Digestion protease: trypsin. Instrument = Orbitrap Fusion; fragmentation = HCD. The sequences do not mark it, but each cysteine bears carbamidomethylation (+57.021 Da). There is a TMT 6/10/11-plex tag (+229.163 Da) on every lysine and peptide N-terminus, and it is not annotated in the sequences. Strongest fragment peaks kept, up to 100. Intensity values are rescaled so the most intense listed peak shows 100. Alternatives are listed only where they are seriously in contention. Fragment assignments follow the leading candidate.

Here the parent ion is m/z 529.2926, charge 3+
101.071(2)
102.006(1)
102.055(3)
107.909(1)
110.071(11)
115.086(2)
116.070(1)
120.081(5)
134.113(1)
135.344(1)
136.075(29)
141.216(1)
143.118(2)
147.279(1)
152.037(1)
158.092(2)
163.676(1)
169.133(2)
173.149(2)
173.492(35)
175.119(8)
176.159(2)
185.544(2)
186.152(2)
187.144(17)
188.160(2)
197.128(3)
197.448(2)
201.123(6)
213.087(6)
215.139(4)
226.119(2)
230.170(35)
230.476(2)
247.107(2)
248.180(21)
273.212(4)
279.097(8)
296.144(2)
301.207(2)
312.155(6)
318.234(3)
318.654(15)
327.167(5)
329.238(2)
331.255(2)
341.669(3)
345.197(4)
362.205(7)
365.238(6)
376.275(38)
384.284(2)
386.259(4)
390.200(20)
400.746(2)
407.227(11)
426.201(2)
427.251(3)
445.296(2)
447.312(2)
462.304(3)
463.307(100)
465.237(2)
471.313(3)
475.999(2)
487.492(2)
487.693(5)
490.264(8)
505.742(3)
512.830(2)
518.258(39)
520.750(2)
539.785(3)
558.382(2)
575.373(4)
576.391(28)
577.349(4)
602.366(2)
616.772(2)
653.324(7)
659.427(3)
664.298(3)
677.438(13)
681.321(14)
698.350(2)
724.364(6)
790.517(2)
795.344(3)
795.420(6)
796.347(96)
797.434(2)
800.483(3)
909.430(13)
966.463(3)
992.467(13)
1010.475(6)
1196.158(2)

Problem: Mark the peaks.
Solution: Imm-Q (101.071) | Imm-Y (136.075) | internal LT-CO (187.144) | internal LT-H2O (197.128) | internal LS (201.123) | internal LT (215.139) | whole tag (230.170) | internal YD (279.097) | a1 (362.205) | y1 (376.275) | b1 (390.200) | y2-H2O (445.296) | y2 (463.307) | a2 (490.264) | b2 (518.258) | y3-H2O (558.382) | y3 (576.391) | a3 (653.324) | y4-H2O (659.427) | b3-NH3 (664.298) | y4 (677.438) | b3 (681.321) | y5 (790.517) | b4 (796.347) | b5 (909.430) | b6-H2O (992.467) | b6 (1010.475)

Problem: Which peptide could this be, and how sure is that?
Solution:
- CQYDLTLSK (99%)